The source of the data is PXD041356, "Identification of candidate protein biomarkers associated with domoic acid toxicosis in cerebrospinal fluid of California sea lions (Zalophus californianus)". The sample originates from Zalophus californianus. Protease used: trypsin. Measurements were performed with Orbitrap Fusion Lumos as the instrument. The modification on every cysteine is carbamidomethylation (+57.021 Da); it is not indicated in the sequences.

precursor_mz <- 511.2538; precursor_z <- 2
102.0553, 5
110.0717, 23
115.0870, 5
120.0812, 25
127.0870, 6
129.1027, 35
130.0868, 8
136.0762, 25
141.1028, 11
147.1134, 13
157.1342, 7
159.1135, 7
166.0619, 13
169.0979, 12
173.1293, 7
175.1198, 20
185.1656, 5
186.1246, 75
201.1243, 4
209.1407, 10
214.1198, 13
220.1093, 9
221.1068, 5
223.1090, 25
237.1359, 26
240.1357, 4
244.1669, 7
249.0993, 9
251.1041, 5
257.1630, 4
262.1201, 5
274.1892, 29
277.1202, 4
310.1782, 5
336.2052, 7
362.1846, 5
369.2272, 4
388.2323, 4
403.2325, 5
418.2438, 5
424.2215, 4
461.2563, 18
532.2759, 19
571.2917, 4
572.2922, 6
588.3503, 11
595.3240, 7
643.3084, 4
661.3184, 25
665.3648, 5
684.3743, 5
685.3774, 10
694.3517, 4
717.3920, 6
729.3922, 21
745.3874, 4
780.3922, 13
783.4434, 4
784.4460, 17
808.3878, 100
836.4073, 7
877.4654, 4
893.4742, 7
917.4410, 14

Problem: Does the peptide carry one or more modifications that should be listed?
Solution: Nope.

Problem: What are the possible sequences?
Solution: NVFEEEVR
Posterior probability: 99%

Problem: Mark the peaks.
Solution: {"102.0553": "immonium E", "120.0812": "immonium F", "175.1198": "y1", "186.1246": "a2", "214.1198": "b2", "257.1630": "y2-NH3", "274.1892": "y2", "403.2325": "y3", "532.2759": "y4", "643.3084": "y5-H2O", "661.3184": "y5", "808.3878": "y6"}
Likely interfering peptide: VHVIFNYK, charge 2, m/z 510.29; its peaks: y1 147.1134, b2 237.1359, y2 310.1782, b3 336.2052, y3 424.2215, y4 571.2917, y5 684.3743, y6 783.4434